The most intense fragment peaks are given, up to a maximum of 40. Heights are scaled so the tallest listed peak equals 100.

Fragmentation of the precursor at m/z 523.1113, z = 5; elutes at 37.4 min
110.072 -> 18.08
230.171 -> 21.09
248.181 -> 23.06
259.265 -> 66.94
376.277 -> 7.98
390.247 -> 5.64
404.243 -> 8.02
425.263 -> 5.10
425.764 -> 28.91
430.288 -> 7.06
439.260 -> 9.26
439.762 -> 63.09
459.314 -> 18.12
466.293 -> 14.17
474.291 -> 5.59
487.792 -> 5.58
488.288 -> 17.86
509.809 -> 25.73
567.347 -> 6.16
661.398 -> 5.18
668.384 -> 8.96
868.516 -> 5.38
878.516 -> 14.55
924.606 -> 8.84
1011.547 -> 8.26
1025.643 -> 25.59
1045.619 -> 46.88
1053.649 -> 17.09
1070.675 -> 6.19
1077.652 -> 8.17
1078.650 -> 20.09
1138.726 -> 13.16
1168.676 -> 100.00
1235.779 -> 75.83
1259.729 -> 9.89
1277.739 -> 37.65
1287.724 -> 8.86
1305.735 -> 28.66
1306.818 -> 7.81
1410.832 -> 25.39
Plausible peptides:
- [+229.1629]-SLHK[+229.1629]EDHAPIK[+229.1629]YEK[+229.1629] (prob. 0.99)
Mods: a TMT 6/10/11-plex tag on the N-terminus, a TMT 6/10/11-plex tag on K4, a TMT 6/10/11-plex tag on K11 and a TMT 6/10/11-plex tag on K14 | Theoretical neutral mass: 2610.5305 Da | Error: -4.0 ppm | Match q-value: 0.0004 | Source protein: Non-homologous end joining protein Ku (ku, O34859) | Neutral mass: 2610.520 Da | Order not fixed by the main ion series: S1-L2, Y12-E13
Annotated peaks:
  376.277 y1
  668.384 y3
  1025.643 y4
  1138.726 y5
  1235.779 y6
  1306.818 y7
  430.288 b2
  567.347 b3
  924.606 b4
  1053.649 b5
  1168.676 b6
  1305.735 b7
  488.288 y2-NH3
  1287.724 b7-H2O
  1277.739 a7
  110.072 immonium H
  230.171 tag ion

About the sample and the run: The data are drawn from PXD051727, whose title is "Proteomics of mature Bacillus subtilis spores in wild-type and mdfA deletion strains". The sample is from Bacillus subtilis PY79. The sample: strain: PY79; material: mature spores; extract: high pH reversed-phase peptide fraction; fraction: 7. The peptides result from digestion with trypsin. The data come from Orbitrap Fusion.